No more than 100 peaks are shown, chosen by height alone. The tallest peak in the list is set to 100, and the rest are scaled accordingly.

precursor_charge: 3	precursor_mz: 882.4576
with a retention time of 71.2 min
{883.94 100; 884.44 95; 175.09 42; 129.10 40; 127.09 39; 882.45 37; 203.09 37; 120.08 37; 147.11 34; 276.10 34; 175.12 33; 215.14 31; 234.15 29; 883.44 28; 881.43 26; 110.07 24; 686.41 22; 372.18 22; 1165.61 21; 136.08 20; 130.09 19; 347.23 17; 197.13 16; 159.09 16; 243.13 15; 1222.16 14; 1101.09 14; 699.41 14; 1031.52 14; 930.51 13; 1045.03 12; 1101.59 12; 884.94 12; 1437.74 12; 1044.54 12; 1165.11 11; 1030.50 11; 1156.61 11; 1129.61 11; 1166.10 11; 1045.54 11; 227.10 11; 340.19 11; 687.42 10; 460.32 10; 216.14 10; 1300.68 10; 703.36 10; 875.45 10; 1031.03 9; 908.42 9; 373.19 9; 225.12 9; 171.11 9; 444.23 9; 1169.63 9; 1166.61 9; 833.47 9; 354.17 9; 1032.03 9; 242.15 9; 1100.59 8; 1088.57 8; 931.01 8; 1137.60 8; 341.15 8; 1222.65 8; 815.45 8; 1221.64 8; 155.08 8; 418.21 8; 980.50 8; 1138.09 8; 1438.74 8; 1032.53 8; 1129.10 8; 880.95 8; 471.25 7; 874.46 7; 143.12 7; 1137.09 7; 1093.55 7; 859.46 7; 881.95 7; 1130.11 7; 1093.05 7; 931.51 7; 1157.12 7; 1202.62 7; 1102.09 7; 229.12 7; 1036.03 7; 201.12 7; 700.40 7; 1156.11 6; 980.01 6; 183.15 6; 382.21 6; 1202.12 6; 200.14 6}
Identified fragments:
| m/z | ion |
|---|---|
| 147.11 | y1 |
| 699.41 | y7 |
| 1169.63 | y11 |
| 1300.68 | y12 |
| 1437.74 | y13 |
| 930.51 | y17++ |
| 1100.59 | y20++ |
| 1129.10 | y21++ |
| 276.10 | b3 |
| 129.10 | y1-H2O |
| 130.09 | y1-NH3 |
| 382.21 | b5-CH4SO |
| 110.07 | H immonium |
| 931.01 | y17++ iso1 |
| 1101.09 | y20++ iso1 |
| 1101.59 | y20++ iso2 |
| 1102.09 | y20++ iso3 |
| 1129.61 | y21++ iso1 |
| 1130.11 | y21++ iso2 |
| 1438.74 | y13 iso1 |
Possible sequences:
- GAM[+15.9949]LGPDQPVIIHMLDIEPAAEALK	0.99
Error: -3.6 ppm
Matched intensity: 20%
Bond coverage: 9 of 24
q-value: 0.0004
Order not shown by the fragments: G1-M3, P6-Q8, P9-I12, L15-E18, P19-L24

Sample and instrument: Peptides were generated by digestion with trypsin. Peptide fragmentation: HCD.